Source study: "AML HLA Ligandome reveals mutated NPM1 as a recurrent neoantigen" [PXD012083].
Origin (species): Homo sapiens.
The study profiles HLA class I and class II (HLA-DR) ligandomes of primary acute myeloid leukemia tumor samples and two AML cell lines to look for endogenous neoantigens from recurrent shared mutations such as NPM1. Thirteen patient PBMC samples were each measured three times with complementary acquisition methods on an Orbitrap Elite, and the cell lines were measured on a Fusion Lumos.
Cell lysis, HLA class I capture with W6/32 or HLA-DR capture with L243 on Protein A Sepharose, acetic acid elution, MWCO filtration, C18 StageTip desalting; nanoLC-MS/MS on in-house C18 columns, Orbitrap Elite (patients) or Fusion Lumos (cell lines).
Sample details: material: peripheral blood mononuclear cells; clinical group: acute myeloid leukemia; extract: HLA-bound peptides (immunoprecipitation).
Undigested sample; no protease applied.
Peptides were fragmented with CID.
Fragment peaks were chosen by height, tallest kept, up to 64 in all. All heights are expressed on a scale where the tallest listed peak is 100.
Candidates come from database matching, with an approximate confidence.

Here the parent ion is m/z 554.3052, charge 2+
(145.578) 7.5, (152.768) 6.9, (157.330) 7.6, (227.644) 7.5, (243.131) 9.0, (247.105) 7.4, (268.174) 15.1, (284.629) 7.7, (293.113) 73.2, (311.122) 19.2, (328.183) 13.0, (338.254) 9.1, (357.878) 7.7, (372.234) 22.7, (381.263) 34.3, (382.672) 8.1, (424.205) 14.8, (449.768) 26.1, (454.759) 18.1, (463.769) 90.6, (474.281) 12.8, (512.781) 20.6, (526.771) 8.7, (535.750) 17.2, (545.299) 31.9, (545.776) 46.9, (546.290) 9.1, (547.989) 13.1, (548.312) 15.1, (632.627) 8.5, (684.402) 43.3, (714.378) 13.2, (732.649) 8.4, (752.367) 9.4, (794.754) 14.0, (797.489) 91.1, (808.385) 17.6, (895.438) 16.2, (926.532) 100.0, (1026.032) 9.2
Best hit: VLDRSLLEY, probability 99%
Calculated mass: 1106.5972 Da; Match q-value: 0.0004; Protein match: E3 ubiquitin-protein ligase RNF125 (RNF125, Q96EQ8); Residues: 217-225; Observed mass: 1106.596 Da
Peak assignments:
(145.578) 7.5 ?, (152.768) 6.9 ?, (157.330) 7.6 ?, (227.644) 7.5 ?, (243.131) 9.0 int LE, (247.105) 7.4 ?, (268.174) 15.1 ?, (284.629) 7.7 ?, (293.113) 73.2 y2-H2O, (311.122) 19.2 y2, (328.183) 13.0 b3, (338.254) 9.1 ?, (357.878) 7.7 ?, (372.234) 22.7 ?, (381.263) 34.3 ?, (382.672) 8.1 ?, (424.205) 14.8 y3, (449.768) 26.1 ?, (454.759) 18.1 b8-H2O++, (463.769) 90.6 b8++, (474.281) 12.8 ?, (512.781) 20.6 ?, (526.771) 8.7 ?, (535.750) 17.2 ?, (545.299) 31.9 prec-H2O++, (545.776) 46.9 ?, (546.290) 9.1 ?, (547.989) 13.1 ?, (548.312) 15.1 ?, (632.627) 8.5 ?, (684.402) 43.3 b6, (714.378) 13.2 ?, (732.649) 8.4 ?, (752.367) 9.4 ?, (794.754) 14.0 ?, (797.489) 91.1 b7, (808.385) 17.6 ?, (895.438) 16.2 y7, (926.532) 100.0 b8, (1026.032) 9.2 ?